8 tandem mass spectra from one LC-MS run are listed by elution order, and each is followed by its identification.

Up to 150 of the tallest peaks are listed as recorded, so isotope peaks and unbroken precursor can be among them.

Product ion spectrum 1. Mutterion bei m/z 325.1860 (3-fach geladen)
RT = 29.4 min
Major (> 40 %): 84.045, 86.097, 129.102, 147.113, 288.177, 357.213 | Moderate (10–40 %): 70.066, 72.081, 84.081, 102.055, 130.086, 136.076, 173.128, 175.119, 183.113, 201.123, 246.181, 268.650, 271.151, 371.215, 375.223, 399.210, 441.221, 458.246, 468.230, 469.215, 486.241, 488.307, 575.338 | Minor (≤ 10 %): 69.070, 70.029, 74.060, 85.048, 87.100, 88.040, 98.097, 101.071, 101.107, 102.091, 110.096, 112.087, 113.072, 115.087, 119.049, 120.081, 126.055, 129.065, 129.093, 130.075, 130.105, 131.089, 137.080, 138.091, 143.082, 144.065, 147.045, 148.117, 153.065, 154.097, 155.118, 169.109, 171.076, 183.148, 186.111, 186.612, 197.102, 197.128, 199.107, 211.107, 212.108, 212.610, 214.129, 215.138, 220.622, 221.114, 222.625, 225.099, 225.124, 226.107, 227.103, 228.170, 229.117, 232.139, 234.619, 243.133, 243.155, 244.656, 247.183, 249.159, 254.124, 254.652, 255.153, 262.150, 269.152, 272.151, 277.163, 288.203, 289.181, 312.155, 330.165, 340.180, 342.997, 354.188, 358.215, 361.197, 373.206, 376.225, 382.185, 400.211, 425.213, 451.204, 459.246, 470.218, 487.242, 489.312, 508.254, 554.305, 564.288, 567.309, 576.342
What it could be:
1) RGGQSLEVK, 0.99
PTMs: none | Explained intensity: 78% | Bonds covered: 7 of 8 | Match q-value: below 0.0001 | Neutral mass: 972.536 Da
Interpreted peaks:
immonium L/I	86.097
immonium E-18	84.045
y3-18	357.213
y1	147.113
y5^2	288.177
y1-18	129.102
immonium K-17	84.081
b3	271.151
y2	246.181
y1-17	130.086
b4	399.210
immonium V	72.081
b5	486.241
b5-17	469.215
int(SL)	201.123
y3	375.223
int(SL-28)	173.128
immonium E	102.055
a5	458.246
y4	488.307
int(SL-18)	183.113
y5	575.338
b5-18	468.230
a4	371.215
b2	214.129
int(SLE)	330.165
a3	243.155
b5-18^2	234.619
immonium L/I 13C	87.100
int(LE)	243.133
y3-18 13C	358.215
y5 13C	576.342
immonium Q	101.071
int(LE-28)	215.138
y2 13C	247.183
immonium R-17	112.087
b5 13C	487.242
b4 13C	400.211
y2-18	228.170
y4^2	244.656
y1^2	74.060
b2-17	197.102
y3 13C	376.225
y1-18 13C	130.105
b5-17 13C	470.218
int(EV-18)	211.107
y4 13C	489.312
b3 13C	272.151
b4-17	382.185
immonium K	101.107
y1 13C	148.117
int(EV)	229.117
a5 13C	459.246
b3-17	254.124
int(LE-18)	225.124
y1-17 13C	131.089
immonium E-18 13C	85.048
int(SLE-18)	312.155

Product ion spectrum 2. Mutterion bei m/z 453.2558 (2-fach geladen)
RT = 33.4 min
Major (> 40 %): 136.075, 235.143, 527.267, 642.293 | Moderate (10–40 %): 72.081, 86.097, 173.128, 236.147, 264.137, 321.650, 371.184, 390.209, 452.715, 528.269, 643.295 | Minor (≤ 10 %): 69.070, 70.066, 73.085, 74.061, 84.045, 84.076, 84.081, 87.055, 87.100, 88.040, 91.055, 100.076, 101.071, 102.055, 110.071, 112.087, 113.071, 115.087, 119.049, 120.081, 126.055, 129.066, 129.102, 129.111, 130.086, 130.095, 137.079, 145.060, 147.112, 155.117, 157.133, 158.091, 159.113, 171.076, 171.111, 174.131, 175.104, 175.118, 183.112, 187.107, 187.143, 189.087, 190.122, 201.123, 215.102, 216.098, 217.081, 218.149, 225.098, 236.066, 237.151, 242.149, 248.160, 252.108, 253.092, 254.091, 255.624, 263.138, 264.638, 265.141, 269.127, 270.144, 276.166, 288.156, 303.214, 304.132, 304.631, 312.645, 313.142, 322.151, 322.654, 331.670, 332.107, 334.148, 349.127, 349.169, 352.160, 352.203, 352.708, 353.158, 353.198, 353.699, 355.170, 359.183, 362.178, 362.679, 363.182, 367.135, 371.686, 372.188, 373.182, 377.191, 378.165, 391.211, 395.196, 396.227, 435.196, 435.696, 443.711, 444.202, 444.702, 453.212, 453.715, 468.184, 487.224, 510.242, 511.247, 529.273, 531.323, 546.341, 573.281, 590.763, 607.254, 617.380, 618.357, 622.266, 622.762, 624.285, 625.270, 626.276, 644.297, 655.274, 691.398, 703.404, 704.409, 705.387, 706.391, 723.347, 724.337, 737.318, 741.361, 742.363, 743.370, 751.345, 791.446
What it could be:
1) SLSSIDKR, 0.90
PTMs: none | Explained intensity: 12% | Bonds covered: 5 of 7 | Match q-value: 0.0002 | Neutral mass: 904.497 Da
Interpreted peaks:
immonium L/I	86.097
a2	173.128
y1	175.118
immonium K-17	84.081
y6	705.387
b2	201.123
y2	303.214
immonium R-17	112.087
immonium L/I 13C	87.100
y6^2	353.198
a2 13C	174.131
y6 13C	706.391
b3-18	270.144
y5	618.357
immonium D	88.040
y1-17	158.091
b3	288.156
y4	531.323
y6^2 13C	353.699
b2-18	183.112

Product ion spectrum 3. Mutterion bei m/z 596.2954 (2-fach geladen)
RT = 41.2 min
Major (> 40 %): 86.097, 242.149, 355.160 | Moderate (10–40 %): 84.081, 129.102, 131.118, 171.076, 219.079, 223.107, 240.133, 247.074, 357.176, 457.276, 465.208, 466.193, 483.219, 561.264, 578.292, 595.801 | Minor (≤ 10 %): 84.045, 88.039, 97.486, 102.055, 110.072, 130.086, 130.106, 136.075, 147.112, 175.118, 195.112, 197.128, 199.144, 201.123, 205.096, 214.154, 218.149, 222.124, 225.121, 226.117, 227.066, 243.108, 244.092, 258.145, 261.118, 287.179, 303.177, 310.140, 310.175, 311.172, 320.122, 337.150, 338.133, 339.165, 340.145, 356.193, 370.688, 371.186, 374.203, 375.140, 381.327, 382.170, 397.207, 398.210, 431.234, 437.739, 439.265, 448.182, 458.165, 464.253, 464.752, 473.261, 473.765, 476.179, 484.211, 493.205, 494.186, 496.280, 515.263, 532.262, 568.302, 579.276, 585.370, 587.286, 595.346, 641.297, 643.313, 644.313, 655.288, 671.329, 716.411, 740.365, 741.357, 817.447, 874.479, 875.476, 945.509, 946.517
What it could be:
1) DMAGTMKPAAAK, 0.90
PTMs: none | Explained intensity: 20% | Bonds covered: 7 of 11 | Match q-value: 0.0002 | Neutral mass: 1190.576 Da
Interpreted peaks:
y1-18	129.102
a2	219.079
immonium K-17	84.081
b2	247.074
y5	457.276
y1	147.112
y9	874.479
y10	945.509
y10^2	473.261
a5	448.182
y1-17	130.086
y7	716.411
y10 13C	946.517
y9 13C	875.476
y9^2	437.739
y6	585.370
y10^2 13C	473.765
b5-18	458.165
y1-18 13C	130.106
a1	88.039
y10-18^2	464.253
precursor-18^2	587.286
b5	476.179
y2	218.149
y10-18^2 13C	464.752
y2-17	201.123

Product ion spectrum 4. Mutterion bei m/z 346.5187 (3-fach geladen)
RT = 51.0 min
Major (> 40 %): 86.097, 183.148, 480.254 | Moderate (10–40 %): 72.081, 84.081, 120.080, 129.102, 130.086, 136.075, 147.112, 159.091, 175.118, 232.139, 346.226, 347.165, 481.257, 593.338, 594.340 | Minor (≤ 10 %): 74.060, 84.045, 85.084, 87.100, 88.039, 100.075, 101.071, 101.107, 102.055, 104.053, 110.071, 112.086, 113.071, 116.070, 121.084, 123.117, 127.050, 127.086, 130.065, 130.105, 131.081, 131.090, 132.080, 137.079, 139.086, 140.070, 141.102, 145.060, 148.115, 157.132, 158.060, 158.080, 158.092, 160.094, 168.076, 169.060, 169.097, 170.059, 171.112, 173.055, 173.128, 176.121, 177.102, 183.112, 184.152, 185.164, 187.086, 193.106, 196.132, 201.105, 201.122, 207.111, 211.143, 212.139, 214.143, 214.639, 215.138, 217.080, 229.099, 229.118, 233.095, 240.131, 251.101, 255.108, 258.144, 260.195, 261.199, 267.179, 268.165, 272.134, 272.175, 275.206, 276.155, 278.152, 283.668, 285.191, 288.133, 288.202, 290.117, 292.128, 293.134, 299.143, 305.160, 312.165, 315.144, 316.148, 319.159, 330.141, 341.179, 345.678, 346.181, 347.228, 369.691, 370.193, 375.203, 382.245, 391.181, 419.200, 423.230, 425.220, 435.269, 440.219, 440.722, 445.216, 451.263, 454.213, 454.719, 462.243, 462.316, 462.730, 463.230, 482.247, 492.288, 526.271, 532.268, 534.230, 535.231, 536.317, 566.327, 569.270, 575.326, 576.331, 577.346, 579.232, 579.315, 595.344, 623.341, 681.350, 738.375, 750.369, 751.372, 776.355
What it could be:
1) LWGDYQKK, 0.95
PTMs: none | Explained intensity: 34% | Bonds covered: 6 of 7 | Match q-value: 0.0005 | Neutral mass: 1036.534 Da
Interpreted peaks:
immonium L/I	86.097
immonium K-17	84.081
y1-18	129.102
y1	147.112
immonium W	159.091
immonium Y	136.075
y1-17	130.086
immonium L/I 13C	87.100
y6	738.375
immonium Q-17	84.045
immonium Q	101.071
a2	272.175
y1^2	74.060
immonium D	88.039
y6^2	369.691
y4	566.327
y2	275.206
y4^2	283.668
y7^2	462.730
immonium K-17 13C	85.084
y1-18 13C	130.105
y6^2 13C	370.193
y1 13C	148.115
immonium K	101.107
immonium Y 13C	137.079
y5^2	341.179
immonium W 13C	160.094
y5	681.350
y1-17 13C	131.090

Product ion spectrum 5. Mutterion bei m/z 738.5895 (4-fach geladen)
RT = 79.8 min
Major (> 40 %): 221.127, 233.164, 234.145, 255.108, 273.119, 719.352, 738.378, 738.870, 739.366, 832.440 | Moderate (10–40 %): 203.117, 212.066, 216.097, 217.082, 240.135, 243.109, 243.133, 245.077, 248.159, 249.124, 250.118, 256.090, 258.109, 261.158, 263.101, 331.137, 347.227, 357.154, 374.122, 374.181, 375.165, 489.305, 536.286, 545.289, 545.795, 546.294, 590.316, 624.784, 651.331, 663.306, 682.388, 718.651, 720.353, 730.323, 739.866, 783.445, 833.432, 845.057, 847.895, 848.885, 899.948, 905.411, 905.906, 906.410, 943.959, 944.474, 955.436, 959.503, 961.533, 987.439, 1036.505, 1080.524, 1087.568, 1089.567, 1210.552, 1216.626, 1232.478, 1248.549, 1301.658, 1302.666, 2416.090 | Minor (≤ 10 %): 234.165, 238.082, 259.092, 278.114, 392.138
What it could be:
1) GNTFDEESGQAQKEEPDEKIEQDISK, 0.90
PTMs: none | Explained intensity: 35% | Bonds covered: 10 of 25 | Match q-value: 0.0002 | Neutral mass: 2950.329 Da
Interpreted peaks:
y7	832.440
y2	234.145
y6	719.352
b3	273.119
b3-18	255.108
y6 13C	720.353
y11^2	651.331
y9^2	545.289
y3	347.227
y9-18^2	536.286
y11	1301.658
y16^2	943.959
y9	1089.567
y18^2	1036.505
y11 13C	1302.666
y5	590.316
y15-17^2	899.948
y9^2 13C	545.795
y9^2 13C2	546.294
b3-17	256.090

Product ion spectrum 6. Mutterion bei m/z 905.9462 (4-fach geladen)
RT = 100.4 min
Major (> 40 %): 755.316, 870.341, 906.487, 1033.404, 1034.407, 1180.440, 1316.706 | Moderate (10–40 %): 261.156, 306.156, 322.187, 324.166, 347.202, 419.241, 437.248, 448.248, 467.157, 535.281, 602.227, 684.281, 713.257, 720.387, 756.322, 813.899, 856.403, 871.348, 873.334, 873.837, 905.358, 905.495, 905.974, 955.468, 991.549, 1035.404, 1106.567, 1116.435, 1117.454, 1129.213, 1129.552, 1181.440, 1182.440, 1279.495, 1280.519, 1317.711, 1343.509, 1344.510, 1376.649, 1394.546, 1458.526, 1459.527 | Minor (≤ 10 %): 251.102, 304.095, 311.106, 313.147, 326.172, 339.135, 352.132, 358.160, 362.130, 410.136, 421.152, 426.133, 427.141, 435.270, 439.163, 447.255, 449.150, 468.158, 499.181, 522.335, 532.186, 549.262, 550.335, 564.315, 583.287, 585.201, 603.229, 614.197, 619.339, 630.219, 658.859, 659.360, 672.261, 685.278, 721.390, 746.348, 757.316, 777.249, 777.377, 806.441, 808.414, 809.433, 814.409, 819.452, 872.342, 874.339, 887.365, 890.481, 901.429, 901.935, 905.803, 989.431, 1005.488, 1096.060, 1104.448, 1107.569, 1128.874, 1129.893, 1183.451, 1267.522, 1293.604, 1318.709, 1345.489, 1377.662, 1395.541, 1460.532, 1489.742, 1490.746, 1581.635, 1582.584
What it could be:
1) VHSIIEEIDEQHDQQSSSNKPIDTAVTATSVNK, 0.99
PTMs: none | Explained intensity: 23% | Bonds covered: 18 of 32 | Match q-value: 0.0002 | Neutral mass: 3619.756 Da
Interpreted peaks:
y13	1316.706
y13 13C	1317.711
y10	991.549
b3	324.166
y7	720.387
y11	1106.567
b3-18	306.156
y2	261.156
y31^3 13C	1129.213
b4-18	419.241
y31^3 13C2	1129.552
b4	437.248
y13 13C2	1318.709
y13^2	658.859
y11 13C	1107.569
b5	550.335
y4	447.255
y7 13C	721.390
b15^2 13C	901.935
y8	819.452
int(EID)	358.160
y6	619.339
y13^2 13C	659.360
b7	808.414
y9	890.481
b11	1293.604
y21^2	1096.060
int(PID)	326.172
y31^3	1128.874
b10^2	583.287
b15^2	901.429
y31^3 13C3	1129.893
a5	522.335

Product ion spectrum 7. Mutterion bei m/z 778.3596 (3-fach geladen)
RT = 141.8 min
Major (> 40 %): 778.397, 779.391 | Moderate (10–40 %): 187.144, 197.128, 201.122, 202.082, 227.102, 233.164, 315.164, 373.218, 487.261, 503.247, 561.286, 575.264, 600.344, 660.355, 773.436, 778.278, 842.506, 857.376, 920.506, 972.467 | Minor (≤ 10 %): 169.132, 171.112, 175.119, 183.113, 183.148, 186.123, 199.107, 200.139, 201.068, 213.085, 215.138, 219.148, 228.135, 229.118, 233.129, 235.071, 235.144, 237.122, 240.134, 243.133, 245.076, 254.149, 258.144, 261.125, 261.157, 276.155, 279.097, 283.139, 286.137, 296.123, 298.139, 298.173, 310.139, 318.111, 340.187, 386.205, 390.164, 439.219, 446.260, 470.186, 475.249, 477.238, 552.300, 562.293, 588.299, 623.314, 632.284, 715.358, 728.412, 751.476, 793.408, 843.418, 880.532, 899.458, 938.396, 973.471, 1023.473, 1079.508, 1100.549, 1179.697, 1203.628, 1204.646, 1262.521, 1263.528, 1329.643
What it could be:
1) IC(mmts)NHPFVFEEVEDQINPTR, 0.99
PTMs: methylthio (MMTS) blocking on C2 | Explained intensity: 15% | Bonds covered: 10 of 18 | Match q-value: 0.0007 | Neutral mass: 2332.057 Da
Interpreted peaks:
y8	972.467
y4	487.261
y3	373.218
b7	857.376
y5	600.344
y1	175.119
b10	1262.521
y8 13C	973.471
y7	843.418
y11	1329.643
b10 13C	1263.528
y6	728.412
b2-18	245.076

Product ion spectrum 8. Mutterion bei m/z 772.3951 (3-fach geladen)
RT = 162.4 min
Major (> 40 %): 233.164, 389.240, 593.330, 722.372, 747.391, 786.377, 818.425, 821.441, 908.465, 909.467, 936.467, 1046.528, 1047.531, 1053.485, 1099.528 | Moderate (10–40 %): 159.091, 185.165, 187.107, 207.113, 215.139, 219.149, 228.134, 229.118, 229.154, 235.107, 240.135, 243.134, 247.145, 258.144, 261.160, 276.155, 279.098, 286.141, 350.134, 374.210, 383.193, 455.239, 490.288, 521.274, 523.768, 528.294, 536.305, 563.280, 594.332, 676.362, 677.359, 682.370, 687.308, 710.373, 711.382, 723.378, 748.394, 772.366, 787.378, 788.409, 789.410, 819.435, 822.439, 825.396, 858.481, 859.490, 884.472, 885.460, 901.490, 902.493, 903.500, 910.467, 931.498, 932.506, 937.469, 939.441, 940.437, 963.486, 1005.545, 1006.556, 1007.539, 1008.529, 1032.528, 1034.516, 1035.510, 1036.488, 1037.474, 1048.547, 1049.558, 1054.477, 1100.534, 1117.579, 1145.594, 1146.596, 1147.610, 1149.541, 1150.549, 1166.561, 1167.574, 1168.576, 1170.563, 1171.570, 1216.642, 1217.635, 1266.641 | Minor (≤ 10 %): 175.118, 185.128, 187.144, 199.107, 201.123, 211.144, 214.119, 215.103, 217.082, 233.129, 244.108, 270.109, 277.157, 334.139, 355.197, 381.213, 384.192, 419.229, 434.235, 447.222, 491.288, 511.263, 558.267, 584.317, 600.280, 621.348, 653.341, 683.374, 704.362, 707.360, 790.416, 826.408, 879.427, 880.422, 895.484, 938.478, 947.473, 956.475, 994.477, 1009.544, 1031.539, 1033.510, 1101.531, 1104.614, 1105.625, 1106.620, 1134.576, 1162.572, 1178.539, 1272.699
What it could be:
1) FIVSHYALDVAYDVEGFIEK, 0.99
PTMs: none | Explained intensity: 48% | Bonds covered: 15 of 19 | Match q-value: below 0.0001 | Neutral mass: 2314.163 Da
Interpreted peaks:
b9	1046.528
y8	936.467
y9	1099.528
b9 13C	1047.531
y7	821.441
y6	722.372
y5	593.330
a2	233.164
b6	747.391
b7	818.425
y3	389.240
b10	1145.594
b11	1216.642
y2-18	258.144
y8 13C	937.469
y9 13C	1100.534
y2	276.155
b2	261.160
b7 13C	819.435
y10	1170.563
b6 13C	748.394
b11 13C	1217.635
b10 13C	1146.596
y7 13C	822.439
b8	931.498
int(VS)	187.107
int(YA-28)	207.113
int(IE)	243.134
int(YD)	279.098
int(AYD)	350.134
b9^2	523.768
y5 13C	594.332
y6 13C	723.378
int(YA)	235.107
int(IE-28)	215.139
b8 13C	932.506
y10 13C	1171.570
y4	536.305
int(DVA)	286.141
int(LD)	229.118
y6-18	704.362
int(LD-28)	201.123
y9 13C2	1101.531
int(DV)	215.103
int(EGF)	334.139
b5	584.317
int(AL)	185.128
y2 13C	277.157
y8 13C2	938.478
int(EGFI)	447.222

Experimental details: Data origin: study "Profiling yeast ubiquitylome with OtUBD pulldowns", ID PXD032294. The sample under study is from Saccharomyces cerevisiae. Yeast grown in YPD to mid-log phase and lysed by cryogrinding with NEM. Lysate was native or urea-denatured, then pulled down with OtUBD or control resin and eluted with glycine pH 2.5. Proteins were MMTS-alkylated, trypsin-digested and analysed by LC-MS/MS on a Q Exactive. Conditions of this sample: material: whole cell lysate, affinity pulldown eluate; medium: YPD; time: mid-exponential phase. enzyme=trypsin. Instrument for these spectra: Q Exactive.